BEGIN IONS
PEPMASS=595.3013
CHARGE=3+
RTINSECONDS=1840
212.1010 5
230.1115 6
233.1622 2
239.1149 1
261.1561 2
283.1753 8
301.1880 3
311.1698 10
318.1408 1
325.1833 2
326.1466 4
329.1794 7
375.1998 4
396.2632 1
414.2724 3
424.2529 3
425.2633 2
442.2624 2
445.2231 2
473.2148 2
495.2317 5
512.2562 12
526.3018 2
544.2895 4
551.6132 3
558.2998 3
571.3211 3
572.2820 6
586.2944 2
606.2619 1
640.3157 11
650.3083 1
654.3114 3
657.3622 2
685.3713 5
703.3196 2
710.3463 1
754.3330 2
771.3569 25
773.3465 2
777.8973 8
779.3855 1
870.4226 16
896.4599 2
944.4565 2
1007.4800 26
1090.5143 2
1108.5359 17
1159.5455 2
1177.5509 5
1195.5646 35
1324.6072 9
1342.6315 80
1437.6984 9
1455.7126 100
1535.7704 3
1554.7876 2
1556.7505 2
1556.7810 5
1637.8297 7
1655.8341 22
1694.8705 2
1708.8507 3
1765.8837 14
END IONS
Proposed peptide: GATVLFSTHVMQHAER
Estimated probability: 99%
Runners-up: none in contention
Calculated monoisotopic mass: 1782.8835 Da
Precursor error: -0.8 ppm
Backbone bonds with an ion: 12 of 15
Protein: ABC transporter ATP-binding protein (CCNA_03408, A0A0H3CC83)
Location: 182-197
Organism: Caulobacter vibrioides
Observed mass: 1782.882 Da
Explained peaks: 375.1998 = y3, 512.2562 = y4, 640.3157 = y5, 771.3569 = y6, 870.4226 = y7, 1007.4800 = y8, 1108.5359 = y9, 1195.5646 = y10, 1342.6315 = y11, 1455.7126 = y12, 1554.7876 = y13, 777.8973 = y13^2, 1655.8341 = y14, 230.1115 = b3, 329.1794 = b4, 442.2624 = b5, 495.2317 = y4-NH3, 754.3330 = y6-NH3, 1090.5143 = y9-H2O, 1177.5509 = y10-H2O, 1324.6072 = y11-H2O, 1437.6984 = y12-H2O, 1637.8297 = y14-H2O, 1708.8507 = y15-H2O, 212.1010 = b3-H2O, 311.1698 = b4-H2O, 424.2529 = b5-H2O, 571.3211 = b6-H2O, 896.4599 = b9-H2O, 301.1880 = a4, 414.2724 = a5, 239.1149 = TH internal, 326.1466 = STH internal, 473.2148 = FSTH internal

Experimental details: Sample organism: Caulobacter vibrioides NA1000. The sample: strain: NA1000; material: whole cells. The digestion used trypsin. Tandem mass spectra were obtained on timsTOF Pro.